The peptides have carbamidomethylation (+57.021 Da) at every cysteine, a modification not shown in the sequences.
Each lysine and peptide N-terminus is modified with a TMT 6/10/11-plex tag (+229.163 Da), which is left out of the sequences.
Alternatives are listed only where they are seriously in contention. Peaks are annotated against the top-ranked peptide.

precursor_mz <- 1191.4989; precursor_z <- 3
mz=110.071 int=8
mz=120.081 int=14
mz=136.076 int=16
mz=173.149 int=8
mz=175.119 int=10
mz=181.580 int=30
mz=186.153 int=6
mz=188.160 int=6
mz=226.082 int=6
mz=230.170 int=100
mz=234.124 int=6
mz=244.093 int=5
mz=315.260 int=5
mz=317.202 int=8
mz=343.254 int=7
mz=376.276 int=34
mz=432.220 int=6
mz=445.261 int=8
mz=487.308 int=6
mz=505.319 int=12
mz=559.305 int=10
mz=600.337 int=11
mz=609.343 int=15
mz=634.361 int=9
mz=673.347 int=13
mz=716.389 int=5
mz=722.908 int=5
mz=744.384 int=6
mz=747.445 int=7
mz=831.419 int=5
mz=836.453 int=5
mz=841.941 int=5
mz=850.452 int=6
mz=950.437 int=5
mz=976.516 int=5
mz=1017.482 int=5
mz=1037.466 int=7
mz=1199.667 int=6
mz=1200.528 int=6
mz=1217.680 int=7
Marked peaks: 175.119: y1, 432.220: y3, 950.437: y8, 1037.466: y9, 1200.528: y10, 317.202: b1, 445.261: b2, 559.305: b3, 673.347: b4, 744.384: b5, 831.419: b6, 1017.482: b8, 716.389: a5, 120.081: immonium F, 136.076: immonium Y, 230.170: whole tag
Likeliest peptide: SQNNASGENFSQMNFY[Phospho]NQYSGANFEQER picked at isotope +2
Match confidence: toss-up, 45%
Could also be: SQNNASGENFS[Phospho]QMNFYNQYSGANFEQER picked at isotope +2, long shot, 25%; SQNNASGENFS[Phospho]QMN[Deamidated]FYNQYSGANFEQER picked at isotope +1, long shot, 5%
Neutral mass: 3571.475 Da (M+2 peak)

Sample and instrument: Origin (species): Plasmodium falciparum 3D7. Sample details: strain: 3D7 DiCre PP7-HA:loxP; material: schizonts (saponin-lysed parasite pellet); medium: RPMI 1640 with Albumax II in human erythrocytes; extract: SMOAC phosphopeptide enrichment, basic reversed-phase fractionation; tmt channels: vehicle (DMSO) vs rapamycin-induced PP7 disruption, 5 each; fraction: fraction 4. Cleavage enzyme: trypsin. Precursors were fragmented using HCD; instrument: Orbitrap Eclipse.